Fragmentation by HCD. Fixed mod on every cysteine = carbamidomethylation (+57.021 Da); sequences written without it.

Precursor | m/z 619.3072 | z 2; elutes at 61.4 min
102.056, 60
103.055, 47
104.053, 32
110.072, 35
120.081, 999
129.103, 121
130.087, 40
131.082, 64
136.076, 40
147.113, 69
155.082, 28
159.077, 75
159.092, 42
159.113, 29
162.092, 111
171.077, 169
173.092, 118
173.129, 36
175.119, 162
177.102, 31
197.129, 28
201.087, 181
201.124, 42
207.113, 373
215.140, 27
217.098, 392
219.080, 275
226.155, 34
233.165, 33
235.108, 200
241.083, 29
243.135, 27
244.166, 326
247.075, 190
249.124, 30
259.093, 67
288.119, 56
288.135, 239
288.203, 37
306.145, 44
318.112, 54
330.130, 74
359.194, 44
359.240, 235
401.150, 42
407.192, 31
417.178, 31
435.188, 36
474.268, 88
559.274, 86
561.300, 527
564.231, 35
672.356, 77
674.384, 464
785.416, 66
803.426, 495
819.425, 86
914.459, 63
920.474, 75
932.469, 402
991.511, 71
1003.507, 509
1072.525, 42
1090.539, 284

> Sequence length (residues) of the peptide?
Number of residues: 11.

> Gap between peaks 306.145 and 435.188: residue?
Gap 129.043: glutamate (E), residue mass 129.043.

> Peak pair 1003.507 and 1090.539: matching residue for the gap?
The spacing comes out at 87.032. That corresponds to serine (S), residue mass 87.032.

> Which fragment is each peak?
{"175.119": "y1+ +R", "288.203": "y2+ +I", "359.240": "y3+ +A", "474.268": "y4+ +D", "561.300": "y5+ +S", "674.384": "y6+ +I", "803.426": "y7+ +E", "932.469": "y8+ +E", "1003.507": "y9+ +A", "1090.539": "y10+ +S", "235.108": "b2+ +FS", "306.145": "b3+ +A", "435.188": "b4+ +E", "564.231": "b5+ +E", "785.416": "y7-H2O+", "914.459": "y8-H2O+", "1072.525": "y10-H2O+", "217.098": "b2-H2O+", "288.135": "b3-H2O+", "417.178": "b4-H2O+", "207.113": "a2+", "407.192": "a4+", "131.082": "int. SA-CO", "159.077": "int. SA", "173.092": "int. AE-CO", "173.129": "int. IS-CO", "201.087": "int. AE", "201.124": "int. IS", "215.140": "int. EI-CO", "241.083": "int. EE-H2O", "243.135": "int. EI", "259.093": "int. EE", "288.119": "int. SAE", "330.130": "int. AEE", "102.056": "immonium E", "120.081": "immonium F"}

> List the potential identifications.
FSAEEISDAIR (0.99)